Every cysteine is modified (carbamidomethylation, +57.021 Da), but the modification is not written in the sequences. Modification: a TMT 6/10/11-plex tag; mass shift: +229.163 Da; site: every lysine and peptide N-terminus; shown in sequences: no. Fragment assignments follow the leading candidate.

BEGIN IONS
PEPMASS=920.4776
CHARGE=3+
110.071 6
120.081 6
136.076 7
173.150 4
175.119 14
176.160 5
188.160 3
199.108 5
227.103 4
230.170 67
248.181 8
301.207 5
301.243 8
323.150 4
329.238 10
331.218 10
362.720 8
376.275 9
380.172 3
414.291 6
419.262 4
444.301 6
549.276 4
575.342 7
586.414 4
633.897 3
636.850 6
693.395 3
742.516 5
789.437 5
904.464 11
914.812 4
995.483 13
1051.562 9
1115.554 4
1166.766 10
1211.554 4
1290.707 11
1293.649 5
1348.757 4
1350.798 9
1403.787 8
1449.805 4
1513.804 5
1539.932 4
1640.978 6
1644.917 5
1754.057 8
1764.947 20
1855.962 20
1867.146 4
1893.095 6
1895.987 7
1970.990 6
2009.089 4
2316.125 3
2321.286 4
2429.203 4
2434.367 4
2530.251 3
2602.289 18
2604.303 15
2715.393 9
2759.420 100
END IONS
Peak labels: 175.119 (y1); 230.170 (tag ion); 331.218 (b1); 444.301 (b2); 575.342 (b3); 789.437 (b5); 904.464 (b6); 995.483 (y8); 1211.554 (y10); 1348.757 (b8); 1449.805 (b9); 1764.947 (b12); 1855.962 (y14); 1895.987 (b13); 1970.990 (y15); 2316.125 (y18); 2429.203 (y19); 2759.420 (precursor)
Candidates, best first:
  TIMVDDSKTVTDMLMTICAR (0.99)
Mods: only the fixed ones; Theoretical neutral mass: 2758.4143 Da; Bonds covered: 11 of 19; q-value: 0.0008; Species: Homo sapiens

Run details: The biological material was derived from Homo sapiens. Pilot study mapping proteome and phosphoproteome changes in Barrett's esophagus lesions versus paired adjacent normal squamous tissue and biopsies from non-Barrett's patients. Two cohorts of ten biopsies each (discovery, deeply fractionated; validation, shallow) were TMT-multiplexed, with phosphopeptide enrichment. Experimental condition: material: esophageal biopsy; multiplexed: Barrett's esophagus, paired adjacent normal and non-Barrett's control biopsies. The proteins underwent trypsin digestion. The experiment used Q Exactive HF-X as its mass spectrometer. Fragment m/z values are singly charged equivalents where a charge could be assigned, and as recorded otherwise.